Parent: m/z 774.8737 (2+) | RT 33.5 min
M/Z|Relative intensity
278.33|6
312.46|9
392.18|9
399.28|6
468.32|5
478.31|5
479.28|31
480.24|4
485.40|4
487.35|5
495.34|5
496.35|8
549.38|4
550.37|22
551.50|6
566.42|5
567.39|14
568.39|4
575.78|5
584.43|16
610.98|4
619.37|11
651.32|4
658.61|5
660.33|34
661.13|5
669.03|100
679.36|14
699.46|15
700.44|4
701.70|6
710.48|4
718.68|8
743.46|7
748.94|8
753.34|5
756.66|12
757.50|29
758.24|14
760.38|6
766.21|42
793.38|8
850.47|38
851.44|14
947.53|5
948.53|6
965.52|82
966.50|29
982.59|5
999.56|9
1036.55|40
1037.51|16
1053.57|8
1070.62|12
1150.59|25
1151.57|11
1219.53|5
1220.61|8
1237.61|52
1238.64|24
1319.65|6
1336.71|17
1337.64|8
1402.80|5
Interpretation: LVVSNADGNEASNMK (firm, 99%)
Modified residues: none
Elemental formula: C62H105N19O25S
Error: +5.1 ppm
Cleavages seen: 13 of 14
Observed mass: 1547.733 Da
Ions assigned: {"y2 +MK": 278.33, "y3 +N": 392.18, "y4 +S": 479.28, "y5 +A": 550.37, "y6 +E": 679.36, "y7 +N": 793.38, "y8 +G": 850.47, "y9 +D": 965.52, "y10 +A": 1036.55, "y11 +N": 1150.59, "y11^2": 575.78, "y12 +S": 1237.61, "y12^2": 619.37, "y13 +V": 1336.71, "y13^2": 669.03, "b3 +LVV": 312.46, "b4 +S": 399.28, "b6 +NA": 584.43, "b7 +D": 699.46, "b10 +GNE": 999.56, "b11 +A": 1070.62, "b14 +SNM": 1402.80, "y9-H2O": 947.53, "y9-NH3": 948.53, "y12-H2O": 1219.53, "y12-NH3": 1220.61, "y13-NH3": 1319.65, "b5-H2O": 495.34, "b5-NH3": 496.35, "b6-H2O": 566.42, "b6-NH3": 567.39, "b10-NH3": 982.59, "b11-NH3": 1053.57, "a5": 485.40, "p-H2O^2": 766.21, "y4 isotope": 480.24, "y5 isotope": 551.50, "b6-NH3 isotope": 568.39, "b7 isotope": 700.44, "y8 isotope": 851.44, "y9 isotope": 966.50, "y10 isotope": 1037.51, "y11 isotope": 1151.57, "y12 isotope": 1238.64, "y13 isotope": 1337.64}

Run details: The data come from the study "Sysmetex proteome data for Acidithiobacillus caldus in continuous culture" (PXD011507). Sampled organism(s): Acidithiobacillus caldus. Recorded for this sample: strain: DSM 8584; genome: GCF_000175575.2; setting: axenic continuous culture, 38 °C; medium: Mackintosh basal salt medium with 5 mM potassium tetrathionate, pH 2.0. The digest was prepared with trypsin. MS instrument: LTQ Orbitrap Elite | fragmentation: CID. Fragment m/z values are accurate only to about 0.5.